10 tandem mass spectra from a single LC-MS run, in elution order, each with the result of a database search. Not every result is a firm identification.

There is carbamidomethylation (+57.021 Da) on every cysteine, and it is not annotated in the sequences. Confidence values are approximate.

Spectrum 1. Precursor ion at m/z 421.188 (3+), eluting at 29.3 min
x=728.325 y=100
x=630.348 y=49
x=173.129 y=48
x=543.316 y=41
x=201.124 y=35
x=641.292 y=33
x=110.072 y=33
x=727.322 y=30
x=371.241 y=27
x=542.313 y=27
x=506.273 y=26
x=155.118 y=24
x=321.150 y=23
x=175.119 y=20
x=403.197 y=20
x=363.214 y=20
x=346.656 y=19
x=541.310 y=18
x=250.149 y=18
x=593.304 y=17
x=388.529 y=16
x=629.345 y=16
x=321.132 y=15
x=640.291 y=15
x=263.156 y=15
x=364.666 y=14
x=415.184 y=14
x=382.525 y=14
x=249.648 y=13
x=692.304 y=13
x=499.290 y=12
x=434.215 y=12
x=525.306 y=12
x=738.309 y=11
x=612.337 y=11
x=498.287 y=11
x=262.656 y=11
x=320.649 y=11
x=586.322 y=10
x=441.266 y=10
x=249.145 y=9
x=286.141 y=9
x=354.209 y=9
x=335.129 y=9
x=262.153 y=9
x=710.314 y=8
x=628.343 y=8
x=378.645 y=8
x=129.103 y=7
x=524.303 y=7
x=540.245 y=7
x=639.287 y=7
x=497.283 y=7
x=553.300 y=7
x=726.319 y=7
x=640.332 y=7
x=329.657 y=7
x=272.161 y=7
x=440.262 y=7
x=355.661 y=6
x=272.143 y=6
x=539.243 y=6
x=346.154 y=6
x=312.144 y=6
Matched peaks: 175.119: y1, 506.273: y4, 593.304: y5, 335.129: b5^2, 378.645: b6^2, 321.132: b3-H3PO4, 434.215: b4-H3PO4, 286.141: b5-H3PO4^2, 329.657: b6-H3PO4^2, 388.529: p-H3PO4^3, 415.184: p-H2O^3, 110.072: H immonium
Best hit: HNS(ph)IHSPSFR
How sure: 99%
Elemental formula: C51H77N18O18P
Observed mass: 1260.542 Da
Order not fixed by the main ion series: H1-H5, P7-F9

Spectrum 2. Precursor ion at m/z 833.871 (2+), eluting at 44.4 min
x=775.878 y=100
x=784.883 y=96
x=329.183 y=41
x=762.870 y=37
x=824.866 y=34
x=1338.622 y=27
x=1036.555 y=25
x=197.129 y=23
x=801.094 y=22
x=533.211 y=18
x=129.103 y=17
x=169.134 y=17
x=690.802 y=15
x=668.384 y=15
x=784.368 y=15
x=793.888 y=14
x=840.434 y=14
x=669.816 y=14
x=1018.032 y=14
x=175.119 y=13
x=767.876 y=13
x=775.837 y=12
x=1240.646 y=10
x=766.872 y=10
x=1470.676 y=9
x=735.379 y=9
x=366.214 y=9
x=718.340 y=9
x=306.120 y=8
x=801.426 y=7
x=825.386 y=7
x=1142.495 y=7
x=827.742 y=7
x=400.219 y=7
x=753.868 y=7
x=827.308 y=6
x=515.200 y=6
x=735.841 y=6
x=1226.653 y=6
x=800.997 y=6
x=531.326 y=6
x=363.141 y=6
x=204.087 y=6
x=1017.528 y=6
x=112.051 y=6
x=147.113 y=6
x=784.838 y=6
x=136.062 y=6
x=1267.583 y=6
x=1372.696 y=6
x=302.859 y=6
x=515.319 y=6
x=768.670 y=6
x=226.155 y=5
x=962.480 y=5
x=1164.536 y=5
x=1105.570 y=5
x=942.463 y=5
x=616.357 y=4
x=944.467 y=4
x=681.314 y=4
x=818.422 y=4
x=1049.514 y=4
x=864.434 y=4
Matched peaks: 175.119: y1, 531.326: y5, 668.384: y6, 840.434: y8, 1036.555: y10, 681.314: y13^2, 306.120: b3, 363.141: b4, 827.308: b8, 1105.570: y11-H3PO4, 533.211: b6-H3PO4, 784.883: p-H3PO4^2, 824.866: p-H2O^2
Best hit: (pyro)-QGHGTS(ph)PVGDHGSLVR
How sure: 90%
Other possibilities: (pyro)-QGHGT(ph)SPVGDHGSLVR - 5%
Elemental formula: C66H104N23O26P
Observed mass: 1665.727 Da
Order not fixed by the main ion series: Q1-H3, T5-S6, P7-V8, G9-D10, G12-V15

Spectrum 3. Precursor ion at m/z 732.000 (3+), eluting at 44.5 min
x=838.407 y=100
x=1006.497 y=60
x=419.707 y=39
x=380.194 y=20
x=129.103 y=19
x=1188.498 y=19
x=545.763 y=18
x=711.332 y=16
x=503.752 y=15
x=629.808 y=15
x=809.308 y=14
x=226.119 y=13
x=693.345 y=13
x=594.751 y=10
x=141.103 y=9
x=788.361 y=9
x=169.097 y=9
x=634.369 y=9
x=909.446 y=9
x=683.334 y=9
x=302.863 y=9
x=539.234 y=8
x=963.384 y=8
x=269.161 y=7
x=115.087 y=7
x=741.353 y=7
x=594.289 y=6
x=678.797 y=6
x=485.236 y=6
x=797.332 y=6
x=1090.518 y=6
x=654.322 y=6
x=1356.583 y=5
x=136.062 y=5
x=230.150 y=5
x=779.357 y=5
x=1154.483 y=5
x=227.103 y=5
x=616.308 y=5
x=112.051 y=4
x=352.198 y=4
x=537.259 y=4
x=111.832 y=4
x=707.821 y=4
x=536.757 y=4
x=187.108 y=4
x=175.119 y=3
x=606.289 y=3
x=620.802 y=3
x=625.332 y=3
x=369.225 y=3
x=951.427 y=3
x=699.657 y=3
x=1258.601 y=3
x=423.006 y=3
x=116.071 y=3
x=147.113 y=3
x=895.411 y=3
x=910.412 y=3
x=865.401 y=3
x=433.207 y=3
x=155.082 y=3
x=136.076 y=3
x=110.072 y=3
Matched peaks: 175.119: y1, 654.322: y6, 741.353: y7, 838.407: y8, 419.707: y8^2, 909.446: y9, 1006.497: y10, 503.752: y10^2, 616.308: y12^2, 693.345: y14^2, 230.150: b2, 809.308: b7, 963.384: b9, 1188.498: b11, 594.751: b11^2, 1356.583: b13, 678.797: b13^2, 485.236: b5-H3PO4, 711.332: b7-H3PO4, 865.401: b9-H3PO4, 433.207: b9-H3PO4^2, 1090.518: b11-H3PO4, 545.763: b11-H3PO4^2, 594.289: b12-H3PO4^2, 1258.601: b13-H3PO4, 629.808: b13-H3PO4^2, 141.103: internal PA-CO, 155.082: internal PG, 169.097: internal PA, 226.119: internal PQ, 227.103: internal PE, 380.194: internal PGPQ, 606.289: internal PEPGPQ, 136.076: Y immonium
Best hit: TKEGS(ph)PEPGPQPAPSSASAYR
How sure: 98%
Elemental formula: C90H141N26O36P
Observed mass: 2192.978 Da
Order not fixed by the main ion series: T1-K2, E3-E7, P8-G9, P10-Q11, S16-Y20

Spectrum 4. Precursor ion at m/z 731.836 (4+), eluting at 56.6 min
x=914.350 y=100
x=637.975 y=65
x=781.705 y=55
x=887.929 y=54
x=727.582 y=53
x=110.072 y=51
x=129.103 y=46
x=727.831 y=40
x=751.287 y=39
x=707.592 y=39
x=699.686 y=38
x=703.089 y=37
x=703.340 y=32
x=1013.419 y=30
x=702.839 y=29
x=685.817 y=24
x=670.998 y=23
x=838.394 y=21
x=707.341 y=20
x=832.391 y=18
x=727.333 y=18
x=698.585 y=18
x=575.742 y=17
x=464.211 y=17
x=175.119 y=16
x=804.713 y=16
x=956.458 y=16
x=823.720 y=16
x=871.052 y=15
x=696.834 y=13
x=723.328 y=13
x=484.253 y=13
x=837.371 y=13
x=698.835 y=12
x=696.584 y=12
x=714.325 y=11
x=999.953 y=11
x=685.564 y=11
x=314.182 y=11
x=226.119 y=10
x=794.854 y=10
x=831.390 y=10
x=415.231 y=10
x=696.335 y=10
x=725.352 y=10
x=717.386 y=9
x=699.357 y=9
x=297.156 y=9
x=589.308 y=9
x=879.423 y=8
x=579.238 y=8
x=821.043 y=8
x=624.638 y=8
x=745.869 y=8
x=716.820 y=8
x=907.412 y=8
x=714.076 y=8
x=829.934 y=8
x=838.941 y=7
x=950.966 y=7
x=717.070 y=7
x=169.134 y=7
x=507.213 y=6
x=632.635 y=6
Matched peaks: 175.119: y1, 464.211: y4, 579.238: y5, 751.287: y7, 914.350: y8, 1013.419: y9, 507.213: y9^2, 575.742: y10^2, 624.638: y18^3, 781.705: y23^3, 837.371: y24^3, 871.052: y25^3, 685.564: y26^4, 714.076: y27^4, 314.182: b3, 415.231: b4, 831.390: b17^2, 887.929: b18^2, 956.458: b19^2, 637.975: b19^3, 670.998: b20^3, 725.352: b21^3, 821.043: b24^3, 297.156: b3-NH3, 484.253: b5-H3PO4, 838.941: b18-H3PO4^2, 879.423: b18-NH3^2, 707.341: p-H3PO4^4, 727.333: p-H2O^4, 727.582: p-NH3^4, 110.072: H immonium, 685.817: y26^4 isotope, 707.592: p-H3PO4^4 isotope, 714.325: y27^4 isotope, 727.831: p-NH3^4 isotope
Best hit: ANKTS(ph)PTSGEGARPGGIIHVYGDDSSDR
How sure: 75%
Other possibilities: ANKTSPTS(ph)GEGARPGGIIHVYGDDSSDR - 10%; ANKTSPT(ph)SGEGARPGGIIHVYGDDSSDR - 5%
Observed mass: 2923.315 Da

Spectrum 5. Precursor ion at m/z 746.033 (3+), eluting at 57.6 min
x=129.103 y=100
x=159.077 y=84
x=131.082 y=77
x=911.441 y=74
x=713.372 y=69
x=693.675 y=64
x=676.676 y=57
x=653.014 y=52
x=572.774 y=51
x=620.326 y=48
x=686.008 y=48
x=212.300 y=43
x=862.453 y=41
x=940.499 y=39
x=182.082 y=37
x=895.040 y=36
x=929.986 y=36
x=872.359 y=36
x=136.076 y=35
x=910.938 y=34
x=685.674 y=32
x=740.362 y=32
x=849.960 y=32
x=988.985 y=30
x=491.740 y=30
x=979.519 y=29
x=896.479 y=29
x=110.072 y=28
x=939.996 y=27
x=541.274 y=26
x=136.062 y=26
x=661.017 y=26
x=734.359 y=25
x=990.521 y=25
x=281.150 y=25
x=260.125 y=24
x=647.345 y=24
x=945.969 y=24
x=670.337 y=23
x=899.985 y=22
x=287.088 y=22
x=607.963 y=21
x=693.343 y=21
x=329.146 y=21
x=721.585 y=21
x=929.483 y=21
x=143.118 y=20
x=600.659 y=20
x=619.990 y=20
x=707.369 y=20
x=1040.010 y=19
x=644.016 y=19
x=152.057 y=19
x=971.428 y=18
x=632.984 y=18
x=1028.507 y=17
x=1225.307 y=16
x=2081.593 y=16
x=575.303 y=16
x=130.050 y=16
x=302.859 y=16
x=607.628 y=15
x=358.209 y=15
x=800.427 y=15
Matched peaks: 182.082: y1, 281.150: y2, 988.985: y17^2, 693.343: y18^3, 159.077: b2, 260.125: b3, 491.740: b10^2, 541.274: b11^2, 896.479: y16-H3PO4^2, 939.996: y17-H3PO4^2, 990.521: y18-H3PO4^2, 329.146: b4-H2O, 929.483: b18-H3PO4^2, 131.082: a2, 713.372: p-H3PO4^3, 740.362: p-NH3^3, 110.072: H immonium, 136.076: Y immonium, 929.986: b18-H3PO4^2 isotope, 940.499: y17-H3PO4^2 isotope
Best hit: SATSSASRPHVLS(ph)HKESLVY
How sure: 80%
Other possibilities: SATSSASRPHVLSHKES(ph)LVY - 10%
Observed mass: 2235.077 Da

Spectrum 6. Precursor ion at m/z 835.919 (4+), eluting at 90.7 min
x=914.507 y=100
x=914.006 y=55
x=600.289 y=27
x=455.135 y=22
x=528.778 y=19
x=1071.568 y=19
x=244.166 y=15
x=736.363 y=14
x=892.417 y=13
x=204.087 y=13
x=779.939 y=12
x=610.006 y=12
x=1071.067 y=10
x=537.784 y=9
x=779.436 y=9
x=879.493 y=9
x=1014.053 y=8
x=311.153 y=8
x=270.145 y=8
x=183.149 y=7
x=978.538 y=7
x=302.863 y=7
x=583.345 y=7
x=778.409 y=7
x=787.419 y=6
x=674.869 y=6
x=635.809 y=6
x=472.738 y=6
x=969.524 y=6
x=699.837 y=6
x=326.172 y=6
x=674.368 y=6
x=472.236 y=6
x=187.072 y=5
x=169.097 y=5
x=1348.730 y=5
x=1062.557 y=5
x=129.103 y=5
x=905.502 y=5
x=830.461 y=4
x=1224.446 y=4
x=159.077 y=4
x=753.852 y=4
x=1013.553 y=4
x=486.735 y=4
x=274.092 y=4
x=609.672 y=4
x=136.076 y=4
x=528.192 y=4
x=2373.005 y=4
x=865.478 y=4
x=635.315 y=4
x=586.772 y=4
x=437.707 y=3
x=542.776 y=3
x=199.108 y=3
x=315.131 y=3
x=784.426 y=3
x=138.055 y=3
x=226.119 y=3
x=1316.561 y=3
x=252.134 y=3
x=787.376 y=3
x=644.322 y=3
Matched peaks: 244.166: y2, 583.345: y5, 879.493: y8, 674.368: y12^2, 779.436: y14^2, 865.478: y16^2, 914.006: y17^2, 609.672: y17^3, 1013.553: y19^2, 1071.067: y20^2, 784.426: y22^3, 199.108: b2, 736.363: b8, 129.103: y1-H2O, 969.524: y18-NH3^2, 1062.557: y20-NH3^2, 892.417: b10-H3PO4, 252.134: internal PGP, 270.145: internal PAT, 315.131: internal DAQ, 326.172: internal PID, 674.869: y12^2 isotope, 779.939: y14^2 isotope, 914.507: y17^2 isotope, 1014.053: y19^2 isotope, 1071.568: y20^2 isotope
Best hit: TPGPPSAQSS(ph)PIDAQPATPLPQKDPAQPLEPK
How sure: 70%
Other possibilities: TPGPPSAQS(ph)SPIDAQPATPLPQKDPAQPLEPK - 15%
Observed mass: 3339.647 Da

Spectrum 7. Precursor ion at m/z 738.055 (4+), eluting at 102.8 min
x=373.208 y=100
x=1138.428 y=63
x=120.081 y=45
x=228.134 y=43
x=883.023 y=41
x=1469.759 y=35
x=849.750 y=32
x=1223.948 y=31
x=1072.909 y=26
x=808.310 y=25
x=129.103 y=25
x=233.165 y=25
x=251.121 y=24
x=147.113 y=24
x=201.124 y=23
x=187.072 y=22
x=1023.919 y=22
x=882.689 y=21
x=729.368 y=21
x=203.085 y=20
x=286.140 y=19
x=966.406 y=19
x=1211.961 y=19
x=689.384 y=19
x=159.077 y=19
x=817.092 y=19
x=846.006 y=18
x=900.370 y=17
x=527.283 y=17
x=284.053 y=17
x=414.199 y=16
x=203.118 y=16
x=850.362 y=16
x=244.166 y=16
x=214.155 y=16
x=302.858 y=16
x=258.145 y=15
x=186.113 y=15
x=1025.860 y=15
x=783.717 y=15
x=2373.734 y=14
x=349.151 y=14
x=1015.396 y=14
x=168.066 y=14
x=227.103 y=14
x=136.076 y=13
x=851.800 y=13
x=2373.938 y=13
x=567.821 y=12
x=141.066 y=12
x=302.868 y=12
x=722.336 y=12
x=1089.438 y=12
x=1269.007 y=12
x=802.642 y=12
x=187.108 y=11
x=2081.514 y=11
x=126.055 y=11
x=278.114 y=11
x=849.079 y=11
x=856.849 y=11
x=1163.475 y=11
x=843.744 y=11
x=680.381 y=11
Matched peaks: 147.113: y1, 373.208: y3, 187.108: y3^2, 722.336: y6, 856.849: y14^2, 900.370: y15^2, 1015.396: y17^2, 1072.909: y18^2, 1138.428: y19^2, 1211.961: y20^2, 808.310: y20^3, 846.006: y21^3, 187.072: b2, 286.140: b3, 414.199: b4, 527.283: b5, 129.103: y1-H2O, 966.406: y17-H3PO4^2, 1023.919: y18-H3PO4^2, 1089.438: y19-H3PO4^2, 159.077: a2, 258.145: a3, 227.103: internal PE, 228.134: internal VQ, 120.081: F immonium, 136.076: Y immonium
Best hit: ADVQLFMDDDSYSHHS(ph)GLEYADPEK
How sure: 65%
Other possibilities: ADVQLFMDDDSYS(ph)HHSGLEYADPEK - 30%
Observed mass: 2948.191 Da

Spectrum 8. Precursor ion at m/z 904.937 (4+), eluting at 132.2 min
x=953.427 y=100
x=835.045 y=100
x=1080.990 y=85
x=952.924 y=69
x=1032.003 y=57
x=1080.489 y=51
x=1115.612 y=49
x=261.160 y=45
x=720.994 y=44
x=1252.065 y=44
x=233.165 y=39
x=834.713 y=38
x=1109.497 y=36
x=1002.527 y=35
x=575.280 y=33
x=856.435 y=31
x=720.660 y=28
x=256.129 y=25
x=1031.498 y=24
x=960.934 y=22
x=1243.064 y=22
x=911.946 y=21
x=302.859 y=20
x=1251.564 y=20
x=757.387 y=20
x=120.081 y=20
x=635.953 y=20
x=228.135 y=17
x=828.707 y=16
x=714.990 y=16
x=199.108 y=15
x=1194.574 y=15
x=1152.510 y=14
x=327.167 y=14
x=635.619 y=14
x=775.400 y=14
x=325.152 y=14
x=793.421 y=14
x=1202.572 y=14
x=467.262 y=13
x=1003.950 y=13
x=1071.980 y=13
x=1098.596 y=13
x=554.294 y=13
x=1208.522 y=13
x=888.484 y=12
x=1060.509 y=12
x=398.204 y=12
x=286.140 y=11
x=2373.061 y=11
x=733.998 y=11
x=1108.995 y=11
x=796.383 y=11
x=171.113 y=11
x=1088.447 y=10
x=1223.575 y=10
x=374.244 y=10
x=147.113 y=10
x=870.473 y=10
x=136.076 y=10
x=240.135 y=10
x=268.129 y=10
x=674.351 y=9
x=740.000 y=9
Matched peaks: 575.280: y5, 952.924: y17^2, 635.619: y17^3, 1080.489: y20^2, 720.660: y20^3, 1108.995: y21^2, 1152.510: y22^2, 1251.564: y24^2, 834.713: y24^3, 261.160: b2, 374.244: b3, 674.351: b6, 775.400: b7, 888.484: b8, 1002.527: b9, 1115.612: b10, 1031.498: y20-H3PO4^2, 1071.980: y20-NH3^2, 1202.572: y24-H3PO4^2, 757.387: b7-H2O, 870.473: b8-H2O, 233.165: a2, 171.113: internal LG, 199.108: internal PT, 228.135: internal IN, 256.129: internal PGT, 286.140: internal LGD, 120.081: F immonium, 635.953: y17^3 isotope, 720.994: y20^3 isotope, 835.045: y24^3 isotope, 953.427: y17^2 isotope, 1032.003: y20-H3PO4^2 isotope, 1080.990: y20^2 isotope, 1252.065: y24^2 isotope
Best hit: LFLGDQTINLPTSGPGTPDSIEGVSQHLS(ph)PESSR
How sure: 85%
Elemental formula: C152H243N42O58P
Observed mass: 3615.719 Da
Order not fixed by the main ion series: L1-F2, G4-Q6, P11-T12, P15-T17, P18-S29, P30-R34

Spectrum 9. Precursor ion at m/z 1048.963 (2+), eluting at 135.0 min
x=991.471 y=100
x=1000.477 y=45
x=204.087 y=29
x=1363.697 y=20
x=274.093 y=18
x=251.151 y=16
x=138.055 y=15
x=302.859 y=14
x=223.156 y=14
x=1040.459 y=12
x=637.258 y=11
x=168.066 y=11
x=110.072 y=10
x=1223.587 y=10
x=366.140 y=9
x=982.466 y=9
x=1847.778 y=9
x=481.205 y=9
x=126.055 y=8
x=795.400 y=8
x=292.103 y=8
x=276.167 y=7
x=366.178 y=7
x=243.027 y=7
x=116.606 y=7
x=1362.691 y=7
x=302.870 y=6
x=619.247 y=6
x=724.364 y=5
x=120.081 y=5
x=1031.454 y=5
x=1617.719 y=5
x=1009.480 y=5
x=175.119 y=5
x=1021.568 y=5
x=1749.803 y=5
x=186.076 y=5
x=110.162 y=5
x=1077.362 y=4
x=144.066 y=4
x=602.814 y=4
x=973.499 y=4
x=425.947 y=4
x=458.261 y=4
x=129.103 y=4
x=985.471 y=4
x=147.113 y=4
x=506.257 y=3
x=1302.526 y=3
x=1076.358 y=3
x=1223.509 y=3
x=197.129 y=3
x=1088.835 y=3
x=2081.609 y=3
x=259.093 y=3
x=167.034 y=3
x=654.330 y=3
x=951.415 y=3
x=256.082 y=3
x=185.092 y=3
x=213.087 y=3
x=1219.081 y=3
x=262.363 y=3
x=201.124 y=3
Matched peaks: 175.119: y1, 276.167: y2, 506.257: y4, 724.364: y6, 795.400: y7, 1021.568: y9, 1362.691: y12, 251.151: b2, 366.178: b3, 481.205: b4, 1076.358: b9, 1302.526: b11, 637.258: b6-H3PO4, 223.156: a2, 1040.459: p-NH3^2, 110.072: H immonium, 120.081: F immonium, 1077.362: b9 isotope
Best hit: HIDDSS(ph)PEDLIAAFTETR
How sure: 70%
Other possibilities: HIDDS(ph)SPEDLIAAFTETR - 30%
Observed mass: 2095.911 Da

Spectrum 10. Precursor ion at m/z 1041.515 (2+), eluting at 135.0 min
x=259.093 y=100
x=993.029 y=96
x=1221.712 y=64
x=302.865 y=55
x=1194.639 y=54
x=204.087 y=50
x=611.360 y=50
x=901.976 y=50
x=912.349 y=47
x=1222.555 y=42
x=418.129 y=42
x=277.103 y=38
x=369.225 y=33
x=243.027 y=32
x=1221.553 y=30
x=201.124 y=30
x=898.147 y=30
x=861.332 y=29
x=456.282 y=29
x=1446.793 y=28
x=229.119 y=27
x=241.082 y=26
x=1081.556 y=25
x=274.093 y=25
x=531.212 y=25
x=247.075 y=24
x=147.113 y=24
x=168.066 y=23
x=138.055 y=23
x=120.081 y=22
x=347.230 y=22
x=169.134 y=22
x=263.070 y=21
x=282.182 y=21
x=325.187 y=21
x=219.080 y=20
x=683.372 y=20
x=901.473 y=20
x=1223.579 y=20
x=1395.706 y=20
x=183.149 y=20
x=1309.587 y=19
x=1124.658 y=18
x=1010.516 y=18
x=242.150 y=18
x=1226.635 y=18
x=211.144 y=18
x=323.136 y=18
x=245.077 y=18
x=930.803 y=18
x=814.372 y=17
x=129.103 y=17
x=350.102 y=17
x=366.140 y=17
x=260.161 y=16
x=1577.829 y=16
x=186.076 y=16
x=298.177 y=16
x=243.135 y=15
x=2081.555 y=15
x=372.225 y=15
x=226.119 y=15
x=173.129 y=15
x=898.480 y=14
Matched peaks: 147.113: y1, 347.230: y3, 201.124: b2, 298.177: b3, 129.103: y1-H2O, 1081.556: b10-H3PO4, 173.129: a2
Best hit: LSPQMTQS(ph)LLENEALSLK
How sure: 75%
Other possibilities: LSPQMT(ph)QSLLENEALSLK - 10%
Observed mass: 2081.015 Da

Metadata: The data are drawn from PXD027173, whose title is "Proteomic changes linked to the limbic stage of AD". Sample: Homo sapiens. Postmortem brain regions affected in the limbic stage of Alzheimer's disease (Braak III-IV) were compared with control brains by global proteomics, acetylation stoichiometry and phosphoproteomics. The regions are total hippocampus, CA1, entorhinal cortex and perirhinal cortex. Only 7 runs are deposited here, all from Alzheimer's disease tissue, mostly phosphoproteome runs. Experimental condition: material: brain tissue, entorhinal cortex; clinical group: Alzheimer's disease (Braak stage III-IV); extract: Fe(III)-IMAC phosphopeptide enrichment. The protease used was trypsin. Fragmentation: HCD; instrument: Q Exactive HF.